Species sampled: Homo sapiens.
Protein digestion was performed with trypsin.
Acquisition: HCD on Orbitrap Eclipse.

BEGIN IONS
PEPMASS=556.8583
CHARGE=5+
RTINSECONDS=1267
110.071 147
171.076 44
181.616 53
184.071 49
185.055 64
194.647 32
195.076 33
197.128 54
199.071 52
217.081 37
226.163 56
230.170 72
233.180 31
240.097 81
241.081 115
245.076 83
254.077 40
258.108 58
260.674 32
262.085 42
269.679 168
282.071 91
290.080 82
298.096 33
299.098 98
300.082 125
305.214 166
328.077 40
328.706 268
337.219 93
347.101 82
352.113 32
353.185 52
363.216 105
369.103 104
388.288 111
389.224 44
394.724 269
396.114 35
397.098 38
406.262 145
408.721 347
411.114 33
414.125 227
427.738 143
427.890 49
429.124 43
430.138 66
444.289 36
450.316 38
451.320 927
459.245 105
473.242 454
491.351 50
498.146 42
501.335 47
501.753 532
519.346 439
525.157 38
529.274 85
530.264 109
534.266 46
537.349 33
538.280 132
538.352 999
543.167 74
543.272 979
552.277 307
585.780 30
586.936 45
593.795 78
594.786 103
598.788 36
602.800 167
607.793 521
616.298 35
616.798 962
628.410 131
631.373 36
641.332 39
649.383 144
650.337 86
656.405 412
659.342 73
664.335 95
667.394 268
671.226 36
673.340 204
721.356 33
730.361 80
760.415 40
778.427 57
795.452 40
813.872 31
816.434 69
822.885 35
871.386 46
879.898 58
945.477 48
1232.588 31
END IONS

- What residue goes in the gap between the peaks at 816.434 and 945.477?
  The step is 129.043; glutamate (E) has residue mass 129.043 and matches it.

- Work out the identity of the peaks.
  110.071 = immonium H, 199.071 = int. ES-H2O, 217.081 = int. ES, 226.163 = y(1)++, 240.097 = int. EQ-H2O, 245.076 = int. DE, 258.108 = int. EQ, 260.674 = y(2)-H2O++, 262.085 = int. C[Carbamidomethyl]E-CO, 269.679 = y(2)++, 290.080 = int. C[Carbamidomethyl]E, 298.096 = int. HC[Carbamidomethyl], 305.214 = tag ion, 328.706 = b(3)++, 347.101 = int. C[Carbamidomethyl]EG, 389.224 = y(4)-H2O++, 406.262 = b(1)+, 408.721 = b(4)++, 451.320 = y(1)+, 473.242 = b(5)++, 491.351 = a(2)+, 501.335 = b(2)-H2O+, 501.753 = b(6)++, 519.346 = b(2)+, 538.352 = y(2)+, 543.272 = b(7)-H2O++, 552.277 = b(7)++, 607.793 = b(8)-H2O++, 616.798 = b(8)++, 628.410 = a(3)+, 649.383 = y(3)-H2O+, 656.405 = b(3)+, 664.335 = b(9)-H2O++, 667.394 = y(3)+, 673.340 = b(9)++, 721.356 = b(10)-H2O++, 730.361 = b(10)++, 778.427 = y(4)-NH3+, 795.452 = y(4)+, 816.434 = b(4)+, 879.898 = b(13)-H3PO4++, 945.477 = b(5)+, 1232.588 = b(8)+

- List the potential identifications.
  {"[TMTpro]-TLHC[Carbamidomethyl]EGTEINS[Phospho]DDEQESK[TMTpro]": "95%", "[TMTpro]-TLHC[Carbamidomethyl]EGT[Phospho]EINSDDEQESK[TMTpro]": "5%"}